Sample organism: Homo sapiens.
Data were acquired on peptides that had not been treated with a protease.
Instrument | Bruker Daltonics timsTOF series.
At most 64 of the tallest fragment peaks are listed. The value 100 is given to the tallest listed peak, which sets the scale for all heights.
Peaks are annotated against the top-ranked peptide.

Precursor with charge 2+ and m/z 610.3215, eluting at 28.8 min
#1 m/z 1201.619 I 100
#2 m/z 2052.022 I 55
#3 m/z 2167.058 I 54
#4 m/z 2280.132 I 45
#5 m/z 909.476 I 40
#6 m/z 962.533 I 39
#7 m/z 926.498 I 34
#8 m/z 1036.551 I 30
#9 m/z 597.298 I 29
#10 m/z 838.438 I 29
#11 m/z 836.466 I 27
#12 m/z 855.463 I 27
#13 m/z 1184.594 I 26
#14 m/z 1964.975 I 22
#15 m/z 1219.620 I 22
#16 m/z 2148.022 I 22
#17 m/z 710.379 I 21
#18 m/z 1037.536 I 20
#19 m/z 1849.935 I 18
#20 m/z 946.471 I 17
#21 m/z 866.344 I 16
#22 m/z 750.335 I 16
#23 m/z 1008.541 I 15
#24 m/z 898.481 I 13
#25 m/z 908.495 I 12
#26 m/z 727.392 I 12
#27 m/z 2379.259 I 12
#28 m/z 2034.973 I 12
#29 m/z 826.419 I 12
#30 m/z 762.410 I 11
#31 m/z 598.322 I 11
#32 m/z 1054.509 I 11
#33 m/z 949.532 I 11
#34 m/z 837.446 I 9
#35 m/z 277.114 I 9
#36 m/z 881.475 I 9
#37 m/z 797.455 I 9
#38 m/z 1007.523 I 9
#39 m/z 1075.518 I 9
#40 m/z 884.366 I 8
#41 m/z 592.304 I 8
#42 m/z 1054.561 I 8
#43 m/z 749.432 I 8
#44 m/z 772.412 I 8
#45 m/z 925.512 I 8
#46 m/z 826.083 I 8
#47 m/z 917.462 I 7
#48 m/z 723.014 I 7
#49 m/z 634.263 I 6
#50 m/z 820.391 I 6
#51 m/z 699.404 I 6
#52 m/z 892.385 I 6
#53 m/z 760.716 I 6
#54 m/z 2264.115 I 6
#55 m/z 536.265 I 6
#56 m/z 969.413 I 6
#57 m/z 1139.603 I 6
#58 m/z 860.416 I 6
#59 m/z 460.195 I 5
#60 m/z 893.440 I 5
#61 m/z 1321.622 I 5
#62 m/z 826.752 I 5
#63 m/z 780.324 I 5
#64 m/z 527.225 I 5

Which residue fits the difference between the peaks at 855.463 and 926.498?
The interval measures 71.035 and matches alanine (A), residue mass 71.037.

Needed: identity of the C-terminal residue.
Phenylalanine, F.

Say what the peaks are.
y6 762.41
y8 962.53
b6 727.39
b7 855.46
b8 926.50
b9 1054.56
y2-NH3 277.11
b5-NH3 597.30
b6-NH3 710.38
b7-H2O 837.45
b7-NH3 838.44
b8-H2O 908.50
b8-NH3 909.48
b9-H2O 1036.55
b9-NH3 1037.54
a6 699.40
parent 1219.62

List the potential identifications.
1. QESLRIQAQF (prob. 0.99)

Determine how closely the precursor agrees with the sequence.
The theoretical value, m/z 610.3251, yields a relative error of -5.9 ppm.

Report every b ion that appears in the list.
b6, b7, b8 and b9.